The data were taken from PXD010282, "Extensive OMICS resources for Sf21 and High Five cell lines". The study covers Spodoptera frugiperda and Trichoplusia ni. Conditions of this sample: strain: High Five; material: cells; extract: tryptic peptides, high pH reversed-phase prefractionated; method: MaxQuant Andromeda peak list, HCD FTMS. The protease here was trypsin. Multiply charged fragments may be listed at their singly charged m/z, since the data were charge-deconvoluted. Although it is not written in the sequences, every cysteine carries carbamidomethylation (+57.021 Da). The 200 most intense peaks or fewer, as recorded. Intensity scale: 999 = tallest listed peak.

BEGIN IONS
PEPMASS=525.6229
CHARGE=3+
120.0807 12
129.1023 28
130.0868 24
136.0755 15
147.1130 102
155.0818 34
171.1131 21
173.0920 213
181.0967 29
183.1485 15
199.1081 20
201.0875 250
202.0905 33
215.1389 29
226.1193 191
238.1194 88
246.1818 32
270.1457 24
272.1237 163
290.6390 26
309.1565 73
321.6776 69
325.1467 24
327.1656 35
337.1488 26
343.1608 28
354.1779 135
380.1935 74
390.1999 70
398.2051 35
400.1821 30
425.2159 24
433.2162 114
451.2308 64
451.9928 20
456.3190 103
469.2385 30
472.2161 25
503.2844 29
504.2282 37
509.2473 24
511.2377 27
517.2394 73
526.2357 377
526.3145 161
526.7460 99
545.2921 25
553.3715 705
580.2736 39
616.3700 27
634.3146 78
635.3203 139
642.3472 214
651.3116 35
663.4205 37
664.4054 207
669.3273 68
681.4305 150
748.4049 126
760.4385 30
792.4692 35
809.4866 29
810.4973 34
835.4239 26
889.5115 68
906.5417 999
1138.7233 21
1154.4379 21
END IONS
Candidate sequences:
- AEAAGPTAPQQPPLVK [0.99]
Elemental formula: C70H115N19O22 | Matched intensity: 63% | Cleavages seen: 11 of 15 | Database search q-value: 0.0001 | Source protein: RNA binding protein fox-1 homolog 3 (LOC113504662, A0A7E5WQ59) | Taxon: Trichoplusia ni | Observed mass: 1573.847 Da | Stretches of unproven order: A1-E2, P6-A8, P13-L14
Labelled peaks: 147.11 -> y(1) +K; 246.18 -> y(2) +V; 456.32 -> y(4) +PL; 553.37 -> y(5) +P; 681.43 -> y(6) +Q; 809.49 -> y(7) +Q; 906.54 -> y(8) +P; 201.09 -> b(2) +AE; 272.12 -> b(3) +A; 343.16 -> b(4) +A; 400.18 -> b(5) +G; 669.33 -> b(8) +PTA; 129.10 -> y(1)-H2O; 130.09 -> y(1)-NH3; 664.41 -> y(6)-NH3; 792.47 -> y(7)-NH3; 889.51 -> y(8)-NH3; 580.27 -> b(7)-H2O; 651.31 -> b(8)-H2O; 173.09 -> a(2); 155.08 -> int. GP; 171.11 -> int. PT-CO; 181.10 -> int. PT-H2O; 199.11 -> int. PT; 226.12 -> int. PQ; 270.15 -> int. PTA; 327.17 -> int. AGPT; 354.18 -> int. PQQ; 398.21 -> int. TAPQ; 425.22 -> int. APQQ; 451.23 -> int. PQQP; 202.09 -> b(2) M+1